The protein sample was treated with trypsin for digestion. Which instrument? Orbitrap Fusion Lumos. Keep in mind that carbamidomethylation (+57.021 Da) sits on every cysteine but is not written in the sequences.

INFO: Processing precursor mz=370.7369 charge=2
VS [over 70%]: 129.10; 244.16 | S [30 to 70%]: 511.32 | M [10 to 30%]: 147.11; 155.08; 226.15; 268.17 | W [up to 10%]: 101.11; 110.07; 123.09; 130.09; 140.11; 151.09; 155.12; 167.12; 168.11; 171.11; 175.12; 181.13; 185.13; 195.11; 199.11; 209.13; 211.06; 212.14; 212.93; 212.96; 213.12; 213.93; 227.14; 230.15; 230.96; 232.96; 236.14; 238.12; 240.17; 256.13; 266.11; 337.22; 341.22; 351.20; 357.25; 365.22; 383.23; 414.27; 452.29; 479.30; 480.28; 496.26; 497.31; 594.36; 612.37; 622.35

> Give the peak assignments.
{"y(1) +K": 147.11, "y(2) +P": 244.16, "y(3) +L": 357.25, "y(4) +G": 414.27, "y(5) +P": 511.32, "y(6) +T": 612.37, "b(2) +KT": 230.15, "b(5) +PGL": 497.31, "b(6) +P": 594.36, "y(1)-H2O": 129.10, "y(1)-NH3": 130.09, "y(2)-H2O": 226.15, "y(2)-NH3": 227.14, "b(2)-H2O": 212.14, "b(2)-NH3": 213.12, "b(5)-H2O": 479.30, "b(5)-NH3": 480.28, "a(1)": 101.11, "int(PG)": 155.08, "int(GL)": 171.11, "int(TP)": 199.11, "int(TPG-H2O)": 238.12, "int(TPG)": 256.13, "int(PGL)": 268.17, "int(PGLP)": 365.22}

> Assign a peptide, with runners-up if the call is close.
KTPGLPK
Confidence: 0.99
Alternative assignments: nothing close